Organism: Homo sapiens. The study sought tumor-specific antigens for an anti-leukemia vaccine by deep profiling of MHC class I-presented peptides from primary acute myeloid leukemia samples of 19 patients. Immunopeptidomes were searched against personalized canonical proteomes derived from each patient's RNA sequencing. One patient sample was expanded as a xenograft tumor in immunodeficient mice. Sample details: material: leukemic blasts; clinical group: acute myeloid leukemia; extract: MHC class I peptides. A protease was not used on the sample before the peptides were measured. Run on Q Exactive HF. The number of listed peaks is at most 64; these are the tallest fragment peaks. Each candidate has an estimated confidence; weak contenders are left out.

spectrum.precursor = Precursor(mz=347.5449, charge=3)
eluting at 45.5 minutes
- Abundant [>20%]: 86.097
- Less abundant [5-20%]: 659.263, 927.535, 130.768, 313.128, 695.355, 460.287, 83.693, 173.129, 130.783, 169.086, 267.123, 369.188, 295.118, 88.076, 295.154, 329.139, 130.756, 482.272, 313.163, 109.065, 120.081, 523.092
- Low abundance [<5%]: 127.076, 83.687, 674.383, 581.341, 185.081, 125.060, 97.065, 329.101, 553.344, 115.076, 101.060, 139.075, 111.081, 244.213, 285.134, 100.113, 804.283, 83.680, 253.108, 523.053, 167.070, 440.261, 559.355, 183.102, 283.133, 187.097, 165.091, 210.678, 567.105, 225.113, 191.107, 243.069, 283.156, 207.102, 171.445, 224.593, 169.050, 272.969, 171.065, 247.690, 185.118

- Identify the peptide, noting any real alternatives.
  LPRDVLTRA
Probability: 0.98

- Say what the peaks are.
  Imm-L/I 86.10 | internal-PRD 369.19 | y4 460.29 | b4 482.27 | a5 553.34 | y5 559.36 | b5 581.34 | y6 674.38 | y8 927.54

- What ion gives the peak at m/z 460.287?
  Peak at m/z 460.287, assigned y4: the last 4 residues (LTRA), charge 1+.

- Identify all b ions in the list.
  b4 and b5.

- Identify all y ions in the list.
  y4, y5, y6 and y8.

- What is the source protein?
  Abasic site processing protein HMCES (HMCES, Q96FZ2), residues 9 to 17.